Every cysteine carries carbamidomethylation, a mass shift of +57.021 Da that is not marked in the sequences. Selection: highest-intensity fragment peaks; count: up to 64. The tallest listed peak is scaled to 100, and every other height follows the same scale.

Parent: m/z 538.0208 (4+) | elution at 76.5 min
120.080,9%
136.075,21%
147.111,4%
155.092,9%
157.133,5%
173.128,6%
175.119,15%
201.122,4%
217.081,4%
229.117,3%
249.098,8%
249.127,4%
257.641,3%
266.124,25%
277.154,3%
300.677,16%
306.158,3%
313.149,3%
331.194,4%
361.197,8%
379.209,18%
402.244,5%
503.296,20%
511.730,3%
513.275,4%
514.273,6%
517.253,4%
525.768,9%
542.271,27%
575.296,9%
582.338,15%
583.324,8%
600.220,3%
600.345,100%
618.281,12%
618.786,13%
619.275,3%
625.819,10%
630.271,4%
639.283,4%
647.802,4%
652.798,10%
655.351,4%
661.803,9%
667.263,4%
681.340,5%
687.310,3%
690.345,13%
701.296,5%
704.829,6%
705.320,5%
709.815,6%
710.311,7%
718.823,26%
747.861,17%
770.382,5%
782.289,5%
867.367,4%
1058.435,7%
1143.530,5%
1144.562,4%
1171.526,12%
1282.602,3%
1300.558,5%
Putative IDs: none found
Neutral mass: 2148.054 Da

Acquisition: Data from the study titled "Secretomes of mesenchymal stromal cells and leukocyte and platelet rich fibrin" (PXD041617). Organism: Homo sapiens. Digestion enzyme: trypsin. The measurements used LTQ Orbitrap Elite as the mass spectrometer and HCD for fragmentation.